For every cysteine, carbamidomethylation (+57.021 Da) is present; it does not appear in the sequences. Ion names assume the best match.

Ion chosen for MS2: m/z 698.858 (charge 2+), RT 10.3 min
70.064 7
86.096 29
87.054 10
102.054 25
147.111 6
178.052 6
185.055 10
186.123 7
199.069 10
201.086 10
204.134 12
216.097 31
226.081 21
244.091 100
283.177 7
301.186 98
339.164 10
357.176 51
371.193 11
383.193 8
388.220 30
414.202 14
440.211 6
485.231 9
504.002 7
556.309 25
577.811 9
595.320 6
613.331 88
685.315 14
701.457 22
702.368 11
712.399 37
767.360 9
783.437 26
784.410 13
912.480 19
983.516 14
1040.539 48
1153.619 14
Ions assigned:
70.06 Imm-P
86.10 Imm-L/I
87.05 a1
102.05 Imm-E
147.11 y1
186.12 y2-H2O
201.09 internal AE
204.13 y2
216.10 a2
226.08 b2-H2O
244.09 b2
283.18 y3-H2O
301.19 y3
339.16 b3-H2O
357.18 b3
371.19 y4-NH3
388.22 y4
414.20 b4
485.23 b5
556.31 y6
595.32 y7-H2O
613.33 y7
685.32 b7
712.40 y8
767.36 b8-NH3
783.44 y9
912.48 y10
983.52 y11
1040.54 y12
1153.62 y13
Candidate: NELGAEAVGPASPGK 0.99
Formula: C59H97N17O22 | Monoisotopic mass: 1395.6994 Da | Intensity explained: 89% | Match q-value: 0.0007 | Measured neutral mass: 1395.701 Da | Residues whose order the peaks leave open: N1-E2, P10-A11

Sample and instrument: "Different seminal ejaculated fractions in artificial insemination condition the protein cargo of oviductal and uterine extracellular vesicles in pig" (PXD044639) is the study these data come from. Taxon: Sus scrofa domesticus. Sows were inseminated with one of three cumulative boar ejaculate fractions (F1 sperm-rich fraction; F2 F1 plus intermediate fraction; F3 F2 plus post-sperm-rich fraction) or left non-inseminated as controls, with five sows per group. Six days later, extracellular vesicles were isolated from oviductal and uterine flushings and their protein cargo was profiled. These runs appear to be oviductal samples, with the four groups coded A–D. The sample: strain: Large White x Landrace crossbred sows; time: day 6 after onset of estrus or insemination; method: Agilent 6550 Q-TOF, reversed-phase C18, positive ESI, auto MS/MS. Digestion: trypsin. Fragmentation method: CID.